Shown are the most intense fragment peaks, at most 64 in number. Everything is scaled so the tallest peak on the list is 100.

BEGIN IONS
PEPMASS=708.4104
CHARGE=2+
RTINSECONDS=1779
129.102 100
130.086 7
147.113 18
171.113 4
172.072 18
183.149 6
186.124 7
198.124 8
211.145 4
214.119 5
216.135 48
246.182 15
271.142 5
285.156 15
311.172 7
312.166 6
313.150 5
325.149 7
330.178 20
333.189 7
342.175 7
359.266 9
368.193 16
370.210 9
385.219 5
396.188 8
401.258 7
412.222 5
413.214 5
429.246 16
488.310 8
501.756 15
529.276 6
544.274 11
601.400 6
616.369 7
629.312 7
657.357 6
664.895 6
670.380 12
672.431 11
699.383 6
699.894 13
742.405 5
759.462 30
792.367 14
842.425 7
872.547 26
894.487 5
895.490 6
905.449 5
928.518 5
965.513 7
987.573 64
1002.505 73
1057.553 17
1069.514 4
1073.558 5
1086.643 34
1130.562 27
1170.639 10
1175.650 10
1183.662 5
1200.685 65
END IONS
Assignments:
129.102	y1-H2O
130.086	y1-NH3
147.113	y1
186.124	internal NV-CO
198.124	b2-H2O
214.119	internal NV
216.135	b2
246.182	y2
312.166	b3-H2O
313.150	b3-NH3
330.178	b3
359.266	y3
412.222	b4-NH3
429.246	b4
488.310	y4
529.276	b10^2
544.274	b5
657.357	b6
664.895	y12^2
672.431	y6
699.894	parent-NH3^2
759.462	y7
872.547	y8
928.518	b9
987.573	y9
1057.553	b10
1086.643	y10
1170.639	b11
1183.662	y11-NH3
1200.685	y11
What it could be:
1) SKNVDLSALEIVK, confident
Bonds covered: 11 of 12
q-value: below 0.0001
Protein's organism: Cellulophaga lytica

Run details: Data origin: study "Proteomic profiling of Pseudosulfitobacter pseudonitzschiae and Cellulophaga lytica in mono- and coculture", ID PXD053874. Species listed for the study: Cellulophaga lytica and Pseudosulfitobacter pseudonitzschiae. Sample details: material: cells from agar colonies; medium: RMAR agar (1.2% agar). The digest was prepared with trypsin. The fragmentation method was HCD, and the measurements were made on Orbitrap Exploris 480.